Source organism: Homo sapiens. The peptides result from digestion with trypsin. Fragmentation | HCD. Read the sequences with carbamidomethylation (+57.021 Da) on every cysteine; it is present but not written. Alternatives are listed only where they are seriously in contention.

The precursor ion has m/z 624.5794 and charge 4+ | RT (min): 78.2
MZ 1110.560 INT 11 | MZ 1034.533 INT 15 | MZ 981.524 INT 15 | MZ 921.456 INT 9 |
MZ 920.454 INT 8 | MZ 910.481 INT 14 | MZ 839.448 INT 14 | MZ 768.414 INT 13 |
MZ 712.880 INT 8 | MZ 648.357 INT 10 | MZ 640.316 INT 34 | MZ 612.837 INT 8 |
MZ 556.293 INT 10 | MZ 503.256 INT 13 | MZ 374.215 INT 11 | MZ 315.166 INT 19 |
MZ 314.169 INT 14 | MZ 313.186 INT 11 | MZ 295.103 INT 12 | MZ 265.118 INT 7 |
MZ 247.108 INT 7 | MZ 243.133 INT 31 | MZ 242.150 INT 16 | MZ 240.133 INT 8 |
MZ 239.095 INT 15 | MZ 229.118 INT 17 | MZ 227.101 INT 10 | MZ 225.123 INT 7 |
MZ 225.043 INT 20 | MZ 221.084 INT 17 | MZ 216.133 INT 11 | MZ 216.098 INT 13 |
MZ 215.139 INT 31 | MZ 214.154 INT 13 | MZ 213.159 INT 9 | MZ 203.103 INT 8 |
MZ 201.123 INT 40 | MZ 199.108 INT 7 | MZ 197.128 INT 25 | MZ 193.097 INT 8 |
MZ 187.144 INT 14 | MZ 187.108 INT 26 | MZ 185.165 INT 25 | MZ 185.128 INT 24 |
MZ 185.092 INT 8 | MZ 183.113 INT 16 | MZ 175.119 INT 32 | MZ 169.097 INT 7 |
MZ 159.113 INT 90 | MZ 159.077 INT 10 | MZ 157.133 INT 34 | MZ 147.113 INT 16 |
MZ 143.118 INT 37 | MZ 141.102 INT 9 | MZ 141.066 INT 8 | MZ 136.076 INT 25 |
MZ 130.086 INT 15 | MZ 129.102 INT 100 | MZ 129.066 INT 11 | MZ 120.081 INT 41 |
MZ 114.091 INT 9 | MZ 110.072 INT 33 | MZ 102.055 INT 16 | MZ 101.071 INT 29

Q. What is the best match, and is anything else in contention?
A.
* SVQLAIEITTNSQEAAAKHEAQR [very high]

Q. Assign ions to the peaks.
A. {"y1": 175.119, "y3": 374.215, "y4": 503.256, "y5": 640.316, "y6": 768.414, "y7": 839.448, "y8": 910.481, "y9": 981.524, "y10": 1110.560, "y19^2": 1034.533, "b2": 187.108, "b3": 315.166, "b2-H2O": 169.097, "a2": 159.113, "int QLA": 313.186, "int AIE": 314.169, "immonium Q": 101.071, "immonium E": 102.055, "immonium H": 110.072}

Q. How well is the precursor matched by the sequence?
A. m/z calculated: 624.5767. Resulting error: +4.4 ppm.

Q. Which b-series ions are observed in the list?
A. b2 and b3.

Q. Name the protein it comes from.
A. Major vault protein (MVP, Q14764), residues 657 to 679.